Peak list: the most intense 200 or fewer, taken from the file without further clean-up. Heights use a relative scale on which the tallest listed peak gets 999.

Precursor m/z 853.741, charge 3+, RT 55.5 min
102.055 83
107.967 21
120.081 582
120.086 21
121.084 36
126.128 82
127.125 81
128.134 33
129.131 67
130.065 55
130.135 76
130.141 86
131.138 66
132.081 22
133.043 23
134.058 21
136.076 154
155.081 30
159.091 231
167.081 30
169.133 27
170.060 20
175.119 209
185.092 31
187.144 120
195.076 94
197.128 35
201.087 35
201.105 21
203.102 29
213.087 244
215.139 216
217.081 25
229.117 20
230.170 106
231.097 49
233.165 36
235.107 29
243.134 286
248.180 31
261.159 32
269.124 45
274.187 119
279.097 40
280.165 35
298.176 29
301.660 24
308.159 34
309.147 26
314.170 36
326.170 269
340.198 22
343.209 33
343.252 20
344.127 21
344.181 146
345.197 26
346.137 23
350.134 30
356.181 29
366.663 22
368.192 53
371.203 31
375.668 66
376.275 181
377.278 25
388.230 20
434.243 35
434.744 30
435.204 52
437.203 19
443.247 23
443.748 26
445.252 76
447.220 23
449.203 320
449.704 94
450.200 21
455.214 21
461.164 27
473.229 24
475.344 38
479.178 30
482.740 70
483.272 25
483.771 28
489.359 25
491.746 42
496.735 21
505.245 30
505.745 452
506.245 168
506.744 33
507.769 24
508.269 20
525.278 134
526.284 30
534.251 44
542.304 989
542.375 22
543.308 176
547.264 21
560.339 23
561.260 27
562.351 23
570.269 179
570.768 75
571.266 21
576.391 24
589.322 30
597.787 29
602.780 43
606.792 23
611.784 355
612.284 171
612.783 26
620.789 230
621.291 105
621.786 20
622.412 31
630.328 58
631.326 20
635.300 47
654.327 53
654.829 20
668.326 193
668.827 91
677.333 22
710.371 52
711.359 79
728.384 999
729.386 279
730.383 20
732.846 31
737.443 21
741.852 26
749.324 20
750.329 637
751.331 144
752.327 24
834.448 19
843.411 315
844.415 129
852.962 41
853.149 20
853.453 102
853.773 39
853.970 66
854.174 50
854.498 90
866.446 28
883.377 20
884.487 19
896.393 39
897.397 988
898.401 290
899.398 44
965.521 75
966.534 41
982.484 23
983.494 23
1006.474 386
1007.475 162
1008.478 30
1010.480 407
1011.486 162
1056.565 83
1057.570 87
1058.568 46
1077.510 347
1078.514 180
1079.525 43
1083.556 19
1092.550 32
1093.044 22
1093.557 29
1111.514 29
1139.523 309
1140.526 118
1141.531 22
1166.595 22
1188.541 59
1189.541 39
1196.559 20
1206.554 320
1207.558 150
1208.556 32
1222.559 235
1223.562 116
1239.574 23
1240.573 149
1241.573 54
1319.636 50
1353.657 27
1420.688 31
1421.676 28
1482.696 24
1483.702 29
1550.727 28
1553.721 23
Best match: (tmt)-GC(cam)STDFIETLEAYDWPGNVR, 99%
Modifications: a TMT 6/10/11-plex tag on the N-terminus and carbamidomethylation on C2
Molecular formula: C110[13C]4H168N27[15N]O37S
Monoisotopic mass: 2558.1950 Da
Explained intensity: 69%
Protein: Sigma-54-dependent Fis family transcriptional regulator (DQK91_11415, A0A6P1ZJ91)
Order taken from the database: G1-C2
Fragment assignments: 175.119 -> y1 +R | 274.187 -> y2 +V | 388.230 -> y3 +N | 445.252 -> y4 +G | 542.304 -> y5 +P | 728.384 -> y6 +W | 843.411 -> y7 +D | 1006.474 -> y8 +Y | 1077.510 -> y9 +A | 1206.554 -> y10 +E | 1319.636 -> y11 +L | 1420.688 -> y12 +T | 447.220 -> b2 +(tmt)-GC(cam) | 534.251 -> b3 +S | 635.300 -> b4 +T | 750.329 -> b5 +D | 897.397 -> b6 +F | 1010.480 -> b7 +I | 1139.523 -> b8 +E | 1240.573 -> b9 +T | 1353.657 -> b10 +L | 1482.696 -> b11 +E | 1553.721 -> b12 +A | 371.203 -> y3-NH3 | 525.278 -> y5-NH3 | 711.359 -> y6-NH3 | 356.181 -> y6-NH3++ | 1188.541 -> y10-H2O | 1222.559 -> b9-H2O | 982.484 -> a7 | 155.081 -> internal-PG | 187.144 -> internal-TL-CO | 197.128 -> internal-TL-H2O | 201.087 -> internal-EA | 203.102 -> internal-ET-CO | 213.087 -> internal-ET-H2O | 215.139 -> internal-TL | 217.081 -> internal-TD | 231.097 -> internal-ET | 233.165 -> internal-FI-CO | 235.107 -> internal-AY | 243.134 -> internal-IE | 261.159 -> internal-FI | 269.124 -> internal-PGN | 279.097 -> internal-YD | 314.170 -> internal-LEA | 326.170 -> internal-IET-H2O | 344.181 -> internal-IET | 350.134 -> internal-AYD | 368.192 -> internal-PGNV | 479.178 -> internal-EAYD | 102.055 -> E immonium | 120.081 -> F immonium | 133.043 -> C(cam) immonium | 136.076 -> Y immonium | 159.091 -> W immonium | 230.170 -> intact tag | 126.128 -> reporter ion | 127.125 -> reporter ion | 128.134 -> reporter ion | 129.131 -> reporter ion | 130.135 -> reporter ion | 130.141 -> reporter ion | 131.138 -> reporter ion | 121.084 -> F immonium isotope | 526.284 -> y5-NH3 isotope | 543.308 -> y5 isotope | 729.386 -> y6 isotope | 730.383 -> y6 2nd isotope | 751.331 -> b5 isotope | 844.415 -> y7 isotope | 898.401 -> b6 isotope | 899.398 -> b6 2nd isotope | 983.494 -> a7 isotope | 1007.475 -> y8 isotope | 1008.478 -> y8 2nd isotope | 1011.486 -> b7 isotope | 1078.514 -> y9 isotope | 1079.525 -> y9 2nd isotope | 1140.526 -> b8 isotope | 1141.531 -> b8 2nd isotope | 1189.541 -> y10-H2O isotope | 1207.558 -> y10 isotope | 1208.556 -> y10 2nd isotope | 1223.562 -> b9-H2O isotope | 1241.573 -> b9 isotope | 1483.702 -> b11 isotope

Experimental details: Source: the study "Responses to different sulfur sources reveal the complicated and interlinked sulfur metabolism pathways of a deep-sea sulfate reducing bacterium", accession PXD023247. The sample under study is from Oceanidesulfovibrio marinus. Sample conditions: run type: fraction series; strain: CS1; material: cells. Enzyme: trypsin. Acquisition details: instrument Q Exactive Plus, fragmentation HCD.